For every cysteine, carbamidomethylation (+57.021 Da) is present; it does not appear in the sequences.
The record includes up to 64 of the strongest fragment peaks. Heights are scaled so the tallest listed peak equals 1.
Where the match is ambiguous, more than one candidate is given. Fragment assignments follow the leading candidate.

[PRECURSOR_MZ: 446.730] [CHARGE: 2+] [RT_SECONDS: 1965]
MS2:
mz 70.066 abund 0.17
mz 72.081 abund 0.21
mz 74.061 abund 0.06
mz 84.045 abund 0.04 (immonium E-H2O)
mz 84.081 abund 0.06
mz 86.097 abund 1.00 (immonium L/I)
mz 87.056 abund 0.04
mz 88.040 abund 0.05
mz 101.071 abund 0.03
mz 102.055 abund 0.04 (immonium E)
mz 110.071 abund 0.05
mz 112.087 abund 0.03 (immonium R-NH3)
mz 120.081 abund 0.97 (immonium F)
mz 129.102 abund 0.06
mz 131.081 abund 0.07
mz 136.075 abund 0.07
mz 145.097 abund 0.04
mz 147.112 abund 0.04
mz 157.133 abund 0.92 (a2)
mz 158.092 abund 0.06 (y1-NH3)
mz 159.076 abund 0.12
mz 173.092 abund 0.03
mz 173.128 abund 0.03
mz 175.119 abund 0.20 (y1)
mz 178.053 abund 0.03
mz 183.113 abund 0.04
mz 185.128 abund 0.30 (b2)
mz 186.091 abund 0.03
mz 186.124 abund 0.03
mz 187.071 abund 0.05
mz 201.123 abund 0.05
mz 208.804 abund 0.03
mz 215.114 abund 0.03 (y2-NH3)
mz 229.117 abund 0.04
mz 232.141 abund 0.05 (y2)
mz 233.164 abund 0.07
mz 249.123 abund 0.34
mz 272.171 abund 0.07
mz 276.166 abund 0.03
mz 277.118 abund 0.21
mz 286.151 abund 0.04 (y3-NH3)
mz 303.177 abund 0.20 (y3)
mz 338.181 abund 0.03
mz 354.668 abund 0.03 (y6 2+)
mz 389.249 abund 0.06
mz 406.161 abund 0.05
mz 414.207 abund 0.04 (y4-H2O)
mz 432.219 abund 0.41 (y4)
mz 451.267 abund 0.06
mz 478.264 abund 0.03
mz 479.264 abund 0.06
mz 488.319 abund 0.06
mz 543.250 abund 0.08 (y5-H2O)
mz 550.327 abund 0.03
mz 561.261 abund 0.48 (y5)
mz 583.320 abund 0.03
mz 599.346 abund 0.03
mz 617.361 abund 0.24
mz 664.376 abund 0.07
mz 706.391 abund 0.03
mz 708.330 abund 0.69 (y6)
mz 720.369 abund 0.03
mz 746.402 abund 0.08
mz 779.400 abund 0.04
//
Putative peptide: ALFEEAGR (99%)
Molecular formula: C39H61N11O13; Matched intensity: 65%; Cleavages seen: 6 of 7; Source protein: Dihydroxy-acid dehydratase (ilvD, A0A9R0U763); Species: Amycolatopsis mediterranei; Observed mass: 891.445 Da
Further peaks fit a co-eluting peptide: FEEVLTR [z=2] - 276.166: y2, 277.118: b2, 389.249: y3, 406.161: b3, 488.319: y4, 617.361: y5, 746.402: y6

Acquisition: Sample from Amycolatopsis mediterranei S699. The sample: material: cells. Proteolysis: trypsin. The instrument used was Q Exactive.